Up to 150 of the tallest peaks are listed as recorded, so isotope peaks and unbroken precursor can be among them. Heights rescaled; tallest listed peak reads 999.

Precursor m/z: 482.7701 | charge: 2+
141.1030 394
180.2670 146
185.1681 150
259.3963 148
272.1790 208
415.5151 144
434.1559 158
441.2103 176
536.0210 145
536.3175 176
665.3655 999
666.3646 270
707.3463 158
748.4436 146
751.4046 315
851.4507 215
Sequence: LWELFTR
Probability correct: 0.98
Calculated mass: 963.5178 Da | Share of listed intensity explained: 47% | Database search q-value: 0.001 | Neutral mass: 963.526 Da
Fragment matches: 272.18 (a2), 536.32 (y4), 665.37 (y5), 666.36 (y5 iso1), 851.45 (y6)

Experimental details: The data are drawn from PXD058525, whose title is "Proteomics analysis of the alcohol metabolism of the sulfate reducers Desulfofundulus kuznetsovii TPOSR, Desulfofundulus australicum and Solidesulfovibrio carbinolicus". Experimental condition: material: cells; genotype: wild type; treatment: electron donor: methanol; dose: 20 mM; medium: sulfate basal medium with cobalt and vitamin B12; time: mid-exponential phase. The peptides result from digestion with trypsin. Spectra were recorded on Orbitrap Exploris 480 using HCD fragmentation.